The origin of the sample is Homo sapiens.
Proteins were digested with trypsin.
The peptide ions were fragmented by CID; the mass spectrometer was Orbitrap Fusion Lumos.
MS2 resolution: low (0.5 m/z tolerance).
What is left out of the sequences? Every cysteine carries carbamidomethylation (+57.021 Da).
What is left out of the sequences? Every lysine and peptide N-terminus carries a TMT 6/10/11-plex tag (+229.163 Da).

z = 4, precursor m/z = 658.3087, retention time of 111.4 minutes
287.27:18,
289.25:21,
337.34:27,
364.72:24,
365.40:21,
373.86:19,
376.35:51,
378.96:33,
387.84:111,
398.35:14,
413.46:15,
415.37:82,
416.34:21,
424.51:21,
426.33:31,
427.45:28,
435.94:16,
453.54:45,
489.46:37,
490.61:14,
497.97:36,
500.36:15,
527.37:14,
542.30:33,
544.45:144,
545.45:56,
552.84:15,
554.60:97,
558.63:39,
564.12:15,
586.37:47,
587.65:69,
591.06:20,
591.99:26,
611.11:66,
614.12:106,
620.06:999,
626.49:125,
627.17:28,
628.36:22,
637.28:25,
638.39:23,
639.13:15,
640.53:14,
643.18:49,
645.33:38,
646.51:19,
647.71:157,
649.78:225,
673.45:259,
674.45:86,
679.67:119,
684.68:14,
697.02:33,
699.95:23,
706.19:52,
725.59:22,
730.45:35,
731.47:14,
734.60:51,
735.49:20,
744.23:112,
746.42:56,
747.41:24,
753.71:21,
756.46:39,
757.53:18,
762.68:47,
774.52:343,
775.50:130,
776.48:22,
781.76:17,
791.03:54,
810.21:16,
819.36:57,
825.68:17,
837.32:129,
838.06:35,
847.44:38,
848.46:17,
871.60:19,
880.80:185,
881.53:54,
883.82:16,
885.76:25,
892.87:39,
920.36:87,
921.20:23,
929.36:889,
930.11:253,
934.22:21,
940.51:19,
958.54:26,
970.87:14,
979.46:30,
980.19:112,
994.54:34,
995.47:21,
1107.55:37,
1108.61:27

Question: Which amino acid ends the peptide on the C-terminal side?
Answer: It is arginine (R).

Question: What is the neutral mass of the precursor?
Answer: The neutral mass is 2629.206 Da, from (m/z − 1.00728) × 4.

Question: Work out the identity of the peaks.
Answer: y2 +NR (289.25); y3 +H (426.33); y4 +C (586.37); y5 +C (746.42); y6 +T (847.44); y7 +F (994.54); y8 +L (1107.55); y8++ (554.60); y10++ +HI (679.67); y11++ +E (744.23); y12++ +W (837.32); y13++ +S (880.80); y14++ +P (929.36); y14+++ (620.06); b2 +GQ (415.37); b3 +E (544.45); b4 +E (673.45); b5 +T (774.52); b5++ (387.84); b7 +PS (958.54); b5-H2O (756.46); b2 13C (416.34); b3 13C (545.45); b4 13C (674.45); y5 13C (747.41); b5-H2O 13C (757.53); b5 13C (775.50); y6 13C (848.46); y7 13C (995.47)

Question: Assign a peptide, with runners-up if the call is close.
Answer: GQEETPSWEHILFTCCHNR (99%)